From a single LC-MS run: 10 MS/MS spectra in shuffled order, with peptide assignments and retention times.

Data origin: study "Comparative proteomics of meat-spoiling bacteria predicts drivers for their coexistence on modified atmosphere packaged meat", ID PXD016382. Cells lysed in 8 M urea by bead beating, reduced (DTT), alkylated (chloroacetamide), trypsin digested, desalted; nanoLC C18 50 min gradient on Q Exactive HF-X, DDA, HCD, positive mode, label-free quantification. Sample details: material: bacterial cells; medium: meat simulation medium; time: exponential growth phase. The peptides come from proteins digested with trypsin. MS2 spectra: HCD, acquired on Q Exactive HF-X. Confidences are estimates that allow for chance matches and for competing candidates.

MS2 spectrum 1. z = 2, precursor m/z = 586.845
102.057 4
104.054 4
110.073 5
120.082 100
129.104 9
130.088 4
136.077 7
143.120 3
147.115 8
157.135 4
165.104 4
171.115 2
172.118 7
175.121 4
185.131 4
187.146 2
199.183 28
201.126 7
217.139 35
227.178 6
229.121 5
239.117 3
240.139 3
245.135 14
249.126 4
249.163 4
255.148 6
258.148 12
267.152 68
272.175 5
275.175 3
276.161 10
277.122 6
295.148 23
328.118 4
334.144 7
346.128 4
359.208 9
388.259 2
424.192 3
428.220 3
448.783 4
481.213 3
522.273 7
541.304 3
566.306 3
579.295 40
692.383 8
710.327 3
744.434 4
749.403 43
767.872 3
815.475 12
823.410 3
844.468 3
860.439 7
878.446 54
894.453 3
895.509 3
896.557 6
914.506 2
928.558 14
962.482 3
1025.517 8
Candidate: MIIAQDLIQK, 99%
Peak identities:
  217.139 a2
  245.135 b2
  928.558 y8
  815.475 y7
  258.148 y2-NH3
  129.104 y1-H2O
  147.115 y1
  744.434 y6
  130.088 y1-NH3
  104.054 immonium M
  275.175 y2
  388.259 y3
Another precursor seems to contribute: FFEGLGYSPR, charge 2, m/z 586.80; its peaks: y1 175.121, y2 272.175, b2 295.148, y3 359.208, b3 424.192, b4 481.213, y4 522.273, y5 579.295, y6 692.383, y7 749.403, y8 878.446, y9 1025.517
RT: 50.2 min

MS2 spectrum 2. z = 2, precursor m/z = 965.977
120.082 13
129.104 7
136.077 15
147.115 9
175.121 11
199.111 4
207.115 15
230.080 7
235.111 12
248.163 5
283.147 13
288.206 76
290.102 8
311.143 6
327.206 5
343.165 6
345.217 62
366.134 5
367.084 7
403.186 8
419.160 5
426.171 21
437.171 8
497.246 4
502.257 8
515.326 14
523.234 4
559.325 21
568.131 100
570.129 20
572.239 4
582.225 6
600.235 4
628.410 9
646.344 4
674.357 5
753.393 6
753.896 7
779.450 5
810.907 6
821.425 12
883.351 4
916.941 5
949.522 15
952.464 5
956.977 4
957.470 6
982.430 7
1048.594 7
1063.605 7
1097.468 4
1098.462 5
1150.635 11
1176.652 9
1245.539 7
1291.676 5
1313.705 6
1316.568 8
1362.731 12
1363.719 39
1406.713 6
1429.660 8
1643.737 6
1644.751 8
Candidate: FYDVDDGAVKFDGVDIR, 99%
Peak identities:
  288.206 y2
  559.325 y5
  426.171 b3
  949.522 y8
  136.077 immonium Y
  283.147 a2
  120.082 immonium F
  821.425 y7
  175.121 y1
  1176.652 y11
  1644.751 b15 isotope
  1048.594 y9
  982.430 b9
  753.896 y14 2+ isotope
  343.165 int DGAV
  810.907 y15 2+
  753.393 y14 2+
  1406.713 y13
  1643.737 b15
  311.143 b2
  957.470 p-NH3 2+
  1291.676 y12
  674.357 y6
  646.344 y12 2+
  883.351 b8
  956.977 p-H2O 2+
RT: 51.9 min

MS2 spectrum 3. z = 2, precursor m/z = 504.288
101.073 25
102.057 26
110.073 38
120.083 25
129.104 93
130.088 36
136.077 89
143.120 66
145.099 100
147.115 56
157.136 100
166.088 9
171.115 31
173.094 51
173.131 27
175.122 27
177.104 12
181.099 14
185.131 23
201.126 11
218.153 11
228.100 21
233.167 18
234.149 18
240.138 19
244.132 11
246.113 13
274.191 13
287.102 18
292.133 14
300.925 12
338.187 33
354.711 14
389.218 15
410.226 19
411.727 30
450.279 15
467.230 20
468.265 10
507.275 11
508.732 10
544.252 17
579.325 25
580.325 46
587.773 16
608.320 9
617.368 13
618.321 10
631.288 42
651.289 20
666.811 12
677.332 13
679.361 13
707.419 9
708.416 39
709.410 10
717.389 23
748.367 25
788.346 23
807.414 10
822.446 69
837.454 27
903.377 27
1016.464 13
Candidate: GLEKLEYR, 98%
Peak identities:
  136.077 immonium Y
  143.120 a2
  580.325 y4
  708.416 y5
  338.187 y2
  171.115 b2
  175.122 y1
  837.454 y6
  102.057 immonium E
  467.230 y3
  410.226 y6-H2O 2+
  354.711 y5 2+
RT: 34.6 min

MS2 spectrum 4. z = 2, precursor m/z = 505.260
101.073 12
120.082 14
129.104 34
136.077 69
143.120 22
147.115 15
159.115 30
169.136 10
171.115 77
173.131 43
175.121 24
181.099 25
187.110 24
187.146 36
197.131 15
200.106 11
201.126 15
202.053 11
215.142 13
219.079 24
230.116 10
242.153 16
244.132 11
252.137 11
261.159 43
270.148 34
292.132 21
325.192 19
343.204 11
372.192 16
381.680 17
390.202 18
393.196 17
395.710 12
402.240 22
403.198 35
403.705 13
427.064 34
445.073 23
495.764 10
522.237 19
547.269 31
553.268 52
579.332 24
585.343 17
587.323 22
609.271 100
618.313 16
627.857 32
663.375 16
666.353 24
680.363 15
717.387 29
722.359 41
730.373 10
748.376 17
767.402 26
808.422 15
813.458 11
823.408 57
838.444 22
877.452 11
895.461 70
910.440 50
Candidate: VSTLSEMSR, 99%
Peak identities:
  609.271 y5
  823.408 y7
  910.440 y8
  722.359 y6
  403.198 y7-H2O 2+
  270.148 b3-H2O
  159.115 a2
  175.121 y1
  187.110 b2
  522.237 y4
  393.196 y3
RT: 34.1 min

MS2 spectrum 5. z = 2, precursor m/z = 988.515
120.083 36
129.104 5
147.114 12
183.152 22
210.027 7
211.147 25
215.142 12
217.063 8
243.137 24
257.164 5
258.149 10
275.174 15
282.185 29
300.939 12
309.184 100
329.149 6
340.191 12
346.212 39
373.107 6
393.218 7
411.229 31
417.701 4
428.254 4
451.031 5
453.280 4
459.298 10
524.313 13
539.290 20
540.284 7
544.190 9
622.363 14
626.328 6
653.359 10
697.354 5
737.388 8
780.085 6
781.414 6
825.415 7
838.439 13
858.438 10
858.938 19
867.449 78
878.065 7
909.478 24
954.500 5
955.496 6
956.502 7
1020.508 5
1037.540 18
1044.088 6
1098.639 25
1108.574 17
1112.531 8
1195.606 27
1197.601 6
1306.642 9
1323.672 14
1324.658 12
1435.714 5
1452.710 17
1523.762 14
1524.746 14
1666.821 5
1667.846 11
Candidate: IEPLAEQSAQATDYIAQK, 99%
Peak identities:
  867.449 y16 2+
  346.212 y3
  411.229 int EPLA
  282.185 int PLA
  1195.606 y11
  211.147 int PL
  243.137 b2
  909.478 y8
  183.152 int PL-CO
  539.290 int PLAEQ
  858.938 y16-NH3 2+
  1037.540 y9
  1108.574 y10
  1452.710 y13
  275.174 y2
  1323.672 y12
  1523.762 y14
  622.363 y5
  524.313 b5
  838.439 y7
  215.142 a2
  147.114 y1
  340.191 b3
  858.438 y16-H2O 2+
  459.298 y4
  258.149 y2-NH3
  653.359 b6
  1306.642 y12-NH3
  737.388 y6
  781.414 b7
  329.149 int AEQ
  1020.508 y9-NH3
  129.104 y1-H2O
  257.164 y2-H2O
  453.280 b4
RT: 46.8 min

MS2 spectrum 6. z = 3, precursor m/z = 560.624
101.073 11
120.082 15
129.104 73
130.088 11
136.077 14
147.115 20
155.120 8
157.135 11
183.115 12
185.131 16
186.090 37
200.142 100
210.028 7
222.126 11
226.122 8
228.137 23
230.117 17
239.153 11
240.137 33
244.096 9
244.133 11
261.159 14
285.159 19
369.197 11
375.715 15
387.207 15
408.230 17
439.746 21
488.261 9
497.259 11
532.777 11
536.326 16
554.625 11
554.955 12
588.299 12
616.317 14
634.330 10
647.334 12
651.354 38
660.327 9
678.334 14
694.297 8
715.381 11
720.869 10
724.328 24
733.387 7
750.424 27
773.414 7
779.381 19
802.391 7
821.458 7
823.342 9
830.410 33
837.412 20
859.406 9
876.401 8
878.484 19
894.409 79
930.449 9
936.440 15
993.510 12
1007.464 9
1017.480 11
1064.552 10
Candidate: [Gln->pyro-Glu]-QKFTQADGAVDKFNK, 99%
Peak identities:
  129.104 y1-H2O
  651.354 y5
  240.137 b2
  750.424 y6
  228.137 int GAV
  439.746 y8 2+
  147.115 y1
  878.484 y8
  408.230 y3
  536.326 y4
  375.715 y6 2+
  120.082 immonium F
  387.207 b3
  261.159 y2
  616.317 b5
  993.510 y9
  554.955 p-NH3 3+
  647.334 y12 2+
  588.299 y11-NH3 2+
  244.133 y2-NH3
  130.088 y1-NH3
  222.126 b2-H2O
  369.197 b3-H2O
  554.625 p-H2O 3+
  101.073 immonium Q
  532.777 y10 2+
  497.259 y9 2+
  634.330 y5-NH3
  720.869 y13 2+
  1064.552 y10
  244.096 int ADG
  859.406 b8
  488.261 b4
  930.449 b9
  821.458 y7
  802.391 b7
RT: 32.3 min

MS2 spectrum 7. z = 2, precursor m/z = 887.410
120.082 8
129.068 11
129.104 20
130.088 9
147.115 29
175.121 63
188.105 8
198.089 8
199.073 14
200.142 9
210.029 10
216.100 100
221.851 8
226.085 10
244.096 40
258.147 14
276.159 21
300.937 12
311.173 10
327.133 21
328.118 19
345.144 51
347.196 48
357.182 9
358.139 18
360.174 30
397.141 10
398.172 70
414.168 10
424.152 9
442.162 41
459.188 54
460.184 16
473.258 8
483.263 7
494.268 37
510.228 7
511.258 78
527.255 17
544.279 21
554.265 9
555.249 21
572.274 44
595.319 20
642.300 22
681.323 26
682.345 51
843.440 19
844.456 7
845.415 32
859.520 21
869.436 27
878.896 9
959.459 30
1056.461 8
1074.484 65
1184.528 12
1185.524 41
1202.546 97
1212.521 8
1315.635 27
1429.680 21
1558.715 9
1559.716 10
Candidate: TNENIQDNYSTFAEK, 99%
Peak identities:
  216.100 b2
  1202.546 y10
  1074.484 y9
  459.188 b4
  682.345 y6
  345.144 b3
  347.196 y3
  572.274 b5
  1185.524 y10-NH3
  442.162 b4-NH3
  244.096 int NE
  494.268 y4
  845.415 y7
  959.459 y8
  147.115 y1
  1315.635 y11
  555.249 b5-NH3
  544.279 a5
  1429.680 y12
  327.133 b3-H2O
  276.159 y2
  595.319 y5
  129.104 y1-H2O
  328.118 b3-NH3
  358.139 int NEN
  258.147 y2-H2O
  199.073 b2-NH3
  1184.528 y10-H2O
  226.085 int NE-H2O
  1559.716 y13 isotope
  878.896 p-NH3 2+
  130.088 y1-NH3
  357.182 int ENI
  1558.715 y13
  554.265 b5-H2O
  120.082 immonium F
  198.089 b2-H2O
  188.105 a2
RT: 40.2 min

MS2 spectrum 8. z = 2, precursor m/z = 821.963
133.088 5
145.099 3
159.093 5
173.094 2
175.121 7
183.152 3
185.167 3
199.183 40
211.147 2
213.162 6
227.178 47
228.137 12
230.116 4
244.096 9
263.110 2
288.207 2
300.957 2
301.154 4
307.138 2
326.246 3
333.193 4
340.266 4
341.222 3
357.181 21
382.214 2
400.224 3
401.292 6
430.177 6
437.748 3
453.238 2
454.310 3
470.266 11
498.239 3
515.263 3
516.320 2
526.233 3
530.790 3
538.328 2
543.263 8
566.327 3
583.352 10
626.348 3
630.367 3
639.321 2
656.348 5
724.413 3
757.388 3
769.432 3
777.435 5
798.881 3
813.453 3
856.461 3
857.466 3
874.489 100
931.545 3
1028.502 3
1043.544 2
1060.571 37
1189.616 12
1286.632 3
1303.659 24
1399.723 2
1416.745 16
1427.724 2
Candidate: IIINEWPFNDILR, 99%
Peak identities:
  874.489 y7
  227.178 b2
  199.183 a2
  1060.571 y8
  1303.659 y10
  357.181 int INE
  1416.745 y11
  228.137 int IN
  1189.616 y9
  470.266 int IINE
  583.352 b5
  244.096 int NE
  543.263 int INEW
  175.121 y1
  430.177 int NEW
  401.292 y3
  159.093 immonium W
  777.435 y6
  340.266 b3
  341.222 int IIN
  813.453 p-NH3 2+
  454.310 b4
  437.748 y7 2+
  1286.632 y10-NH3
  566.327 b5-NH3
  857.466 y7-NH3
  630.367 y5
  769.432 b6
  530.790 y8 2+
  1399.723 y11-NH3
  516.320 y4
  288.207 y2
  1043.544 y8-NH3
RT: 66.4 min

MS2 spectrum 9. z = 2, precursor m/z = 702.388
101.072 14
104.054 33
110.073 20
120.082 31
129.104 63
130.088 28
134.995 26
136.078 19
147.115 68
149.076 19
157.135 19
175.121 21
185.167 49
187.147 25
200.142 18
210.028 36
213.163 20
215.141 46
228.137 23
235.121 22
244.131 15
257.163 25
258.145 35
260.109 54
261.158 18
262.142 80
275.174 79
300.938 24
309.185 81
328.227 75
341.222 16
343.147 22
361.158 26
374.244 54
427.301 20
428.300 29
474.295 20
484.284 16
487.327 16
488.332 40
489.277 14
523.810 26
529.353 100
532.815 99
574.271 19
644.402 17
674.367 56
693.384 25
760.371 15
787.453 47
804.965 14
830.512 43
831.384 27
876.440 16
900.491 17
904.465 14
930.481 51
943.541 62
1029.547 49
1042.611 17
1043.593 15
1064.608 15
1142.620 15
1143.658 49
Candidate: [Gln->pyro-Glu]-QEVPHSVAVVIDK, 99%
Peak identities:
  532.815 y10 2+
  262.142 y2
  147.115 y1
  129.104 y1-H2O
  930.481 b9
  1029.547 b10
  830.512 y8
  258.145 int SVA
  130.088 y1-NH3
  523.810 y10-H2O 2+
  693.384 p-H2O 2+
  474.295 y4
  110.073 immonium H
  574.271 b5
  644.402 y6
  484.284 y9 2+
  760.371 b7
  1064.608 y10
  244.131 y2-H2O
  1142.620 b11
  101.072 immonium Q
Another precursor seems to contribute: MQTVGVIGTGNIGR, charge 2, m/z 701.89; its peaks: y1 175.121, b2 260.109, b3 361.158, y7 674.367, y8 787.453, y10 943.541, y11 1042.611, y12 1143.658
RT: 48.1 min

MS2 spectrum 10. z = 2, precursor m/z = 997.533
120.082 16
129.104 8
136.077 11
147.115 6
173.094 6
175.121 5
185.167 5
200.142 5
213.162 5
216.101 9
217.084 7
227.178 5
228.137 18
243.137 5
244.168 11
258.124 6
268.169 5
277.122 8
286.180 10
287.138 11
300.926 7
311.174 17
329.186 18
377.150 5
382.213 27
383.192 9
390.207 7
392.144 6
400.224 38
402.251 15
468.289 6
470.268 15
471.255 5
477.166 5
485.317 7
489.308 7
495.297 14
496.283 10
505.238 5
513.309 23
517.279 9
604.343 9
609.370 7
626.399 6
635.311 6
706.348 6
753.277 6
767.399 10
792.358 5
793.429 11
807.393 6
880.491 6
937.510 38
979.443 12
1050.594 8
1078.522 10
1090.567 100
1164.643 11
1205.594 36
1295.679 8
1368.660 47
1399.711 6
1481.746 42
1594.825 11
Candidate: LNTAILYDPAEYIDLNR, 98%
Peak identities:
  1090.567 y9
  1368.660 y11
  1481.746 y12
  400.224 b4
  1205.594 y10
  382.213 b4-H2O
  513.309 b5
  329.186 b3
  228.137 b2
  311.174 b3-H2O
  402.251 y3
  495.297 b5-H2O
  136.077 immonium Y
  1594.825 y13
  793.429 y6
  287.138 int NTA
  286.180 int TAI
  496.283 b5-NH3
  517.279 y4
  216.101 int NT
  485.317 a5
  609.370 b6-NH3
  173.094 int TA
  626.399 b6
  175.121 y1
  268.169 int TAI-H2O
  227.178 int IL
  200.142 a2
RT: 60.7 min